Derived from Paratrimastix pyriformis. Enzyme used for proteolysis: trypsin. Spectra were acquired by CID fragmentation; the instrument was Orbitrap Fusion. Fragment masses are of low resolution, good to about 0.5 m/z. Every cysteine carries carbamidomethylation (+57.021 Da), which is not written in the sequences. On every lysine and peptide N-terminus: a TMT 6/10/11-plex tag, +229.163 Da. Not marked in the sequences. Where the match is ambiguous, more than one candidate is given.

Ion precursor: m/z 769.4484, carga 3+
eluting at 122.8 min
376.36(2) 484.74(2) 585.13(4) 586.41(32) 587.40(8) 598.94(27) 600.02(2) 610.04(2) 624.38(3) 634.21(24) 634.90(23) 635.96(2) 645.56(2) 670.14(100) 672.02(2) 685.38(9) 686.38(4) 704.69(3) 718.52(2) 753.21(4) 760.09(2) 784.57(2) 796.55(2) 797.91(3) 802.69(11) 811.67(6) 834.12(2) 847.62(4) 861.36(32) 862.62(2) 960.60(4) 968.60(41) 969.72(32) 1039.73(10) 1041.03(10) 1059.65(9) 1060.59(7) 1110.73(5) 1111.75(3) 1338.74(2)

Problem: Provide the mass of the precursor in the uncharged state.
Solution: 2305.323 Da; that is (m/z − 1.00728) times 3.

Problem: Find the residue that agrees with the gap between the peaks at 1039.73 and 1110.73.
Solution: Between the peaks lies a gap of 71.00, matching alanine (A), for which the residue mass is 71.04.

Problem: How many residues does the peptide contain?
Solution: It has 16 residues.

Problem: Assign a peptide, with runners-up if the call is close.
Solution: YYQYLVHAAPSVVPLK - almost certain, 99%

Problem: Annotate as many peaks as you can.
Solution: 376.36 is y_1 | 586.41 is y_3 | 685.38 is y_4 | 784.57 is y_5 | 968.60 is y_7 | 1039.73 is y_8 | 1110.73 is y_9 | 624.38 is y_10++ | 847.62 is b_4 | 960.60 is b_5 | 1059.65 is b_6 | 598.94 is b_7++ | 634.21 is b_8++ | 1338.74 is b_9 | 670.14 is b_9++ | 811.67 is b_12++ | 861.36 is b_13++ | 802.69 is b_12-H2O++ | 587.40 is y_3 iso1 | 686.38 is y_4 iso1 | 969.72 is y_7 iso1 | 1060.59 is b_6 iso1 | 1111.75 is y_9 iso1